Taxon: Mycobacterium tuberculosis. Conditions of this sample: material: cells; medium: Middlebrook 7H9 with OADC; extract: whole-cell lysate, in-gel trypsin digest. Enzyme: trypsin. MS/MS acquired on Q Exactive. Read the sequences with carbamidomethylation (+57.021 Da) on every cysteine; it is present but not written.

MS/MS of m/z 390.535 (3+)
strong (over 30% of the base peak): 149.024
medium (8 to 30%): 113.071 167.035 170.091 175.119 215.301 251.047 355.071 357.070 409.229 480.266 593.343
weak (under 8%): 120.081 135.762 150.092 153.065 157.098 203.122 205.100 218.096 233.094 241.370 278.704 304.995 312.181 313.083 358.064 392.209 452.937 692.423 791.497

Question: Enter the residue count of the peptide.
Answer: Residues: 10.

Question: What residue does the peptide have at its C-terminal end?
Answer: Arginine [R].

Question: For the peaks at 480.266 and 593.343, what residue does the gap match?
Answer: The spacing of 113.077 matches leucine or isoleucine (L/I), whose residue mass is 113.084.

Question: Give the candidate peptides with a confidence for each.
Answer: {"NMTMVLAPHR": "confident"}

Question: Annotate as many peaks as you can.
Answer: {"175.119": "y1", "218.096": "a2", "312.181": "y2", "392.209": "y3-NH3", "409.229": "y3", "480.266": "y4", "593.343": "y5", "692.423": "y6"}

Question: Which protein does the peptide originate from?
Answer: Translation initiation factor IF-3 (infC, P9WKJ9), residues 160 to 169.

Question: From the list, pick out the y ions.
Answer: y1, y2, y3, y4, y5 and y6.

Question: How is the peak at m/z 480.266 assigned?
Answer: m/z: 480.266 | Ion: y4 | Description: the last 4 residues (APHR), charge 1+

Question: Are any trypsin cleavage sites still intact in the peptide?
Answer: No missed sites.